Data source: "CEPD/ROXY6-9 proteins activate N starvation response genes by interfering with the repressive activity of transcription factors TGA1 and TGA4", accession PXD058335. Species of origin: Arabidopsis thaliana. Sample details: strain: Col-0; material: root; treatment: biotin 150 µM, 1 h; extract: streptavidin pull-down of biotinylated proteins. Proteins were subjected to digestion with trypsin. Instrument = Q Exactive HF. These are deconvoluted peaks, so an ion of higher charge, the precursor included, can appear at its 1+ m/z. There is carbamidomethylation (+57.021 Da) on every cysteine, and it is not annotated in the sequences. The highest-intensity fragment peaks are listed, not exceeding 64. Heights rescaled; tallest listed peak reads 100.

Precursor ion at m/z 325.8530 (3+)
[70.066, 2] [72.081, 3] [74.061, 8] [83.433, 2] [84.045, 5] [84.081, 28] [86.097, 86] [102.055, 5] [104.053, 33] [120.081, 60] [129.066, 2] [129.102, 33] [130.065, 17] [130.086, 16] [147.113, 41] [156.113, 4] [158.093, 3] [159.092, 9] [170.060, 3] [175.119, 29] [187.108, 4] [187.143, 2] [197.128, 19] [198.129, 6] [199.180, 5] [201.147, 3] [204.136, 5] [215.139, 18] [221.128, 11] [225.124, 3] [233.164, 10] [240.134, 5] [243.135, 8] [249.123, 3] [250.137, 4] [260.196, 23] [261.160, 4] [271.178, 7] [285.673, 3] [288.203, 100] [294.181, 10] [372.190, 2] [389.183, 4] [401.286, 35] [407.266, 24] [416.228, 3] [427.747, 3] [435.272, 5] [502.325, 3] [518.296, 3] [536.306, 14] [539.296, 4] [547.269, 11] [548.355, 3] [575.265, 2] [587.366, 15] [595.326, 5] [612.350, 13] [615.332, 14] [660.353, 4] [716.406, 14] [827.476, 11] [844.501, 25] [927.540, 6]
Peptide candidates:
  MKEWLLR, 0.99
Chemical formula: C45H74N12O10S
Calculated mass: 974.5372 Da
Protein match: Vacuolar protein sorting-associated protein 28 homolog 1 (VPS28-1, O65421)
Position in protein: 165-171
Taxon: Arabidopsis thaliana
Precursor neutral mass: 974.537 Da
Peak annotations:
[70.066, 2] [none] [72.081, 3] [none] [74.061, 8] [none] [83.433, 2] [none] [84.045, 5] [Imm-E-H2O] [84.081, 28] [Imm-K-NH3] [86.097, 86] [Imm-L/I] [102.055, 5] [Imm-E] [104.053, 33] [Imm-M] [120.081, 60] [none] [129.066, 2] [none] [129.102, 33] [none] [130.065, 17] [none] [130.086, 16] [none] [147.113, 41] [none] [156.113, 4] [none] [158.093, 3] [y1-NH3] [159.092, 9] [Imm-W] [170.060, 3] [none] [175.119, 29] [y1] [187.108, 4] [none] [187.143, 2] [none] [197.128, 19] [none] [198.129, 6] [none] [199.180, 5] [none] [201.147, 3] [y3++] [204.136, 5] [none] [215.139, 18] [none] [221.128, 11] [none] [225.124, 3] [none] [233.164, 10] [none] [240.134, 5] [none] [243.135, 8] [none] [249.123, 3] [none] [250.137, 4] [none] [260.196, 23] [none] [261.160, 4] [none] [271.178, 7] [y2-NH3] [285.673, 3] [y4-NH3++] [288.203, 100] [y2] [294.181, 10] [none] [372.190, 2] [none] [389.183, 4] [b3] [401.286, 35] [y3] [407.266, 24] [none] [416.228, 3] [none] [427.747, 3] [none] [435.272, 5] [none] [502.325, 3] [none] [518.296, 3] [none] [536.306, 14] [none] [539.296, 4] [none] [547.269, 11] [a4] [548.355, 3] [none] [575.265, 2] [b4] [587.366, 15] [y4] [595.326, 5] [none] [612.350, 13] [none] [615.332, 14] [none] [660.353, 4] [none] [716.406, 14] [y5] [827.476, 11] [y6-NH3] [844.501, 25] [y6] [927.540, 6] [none]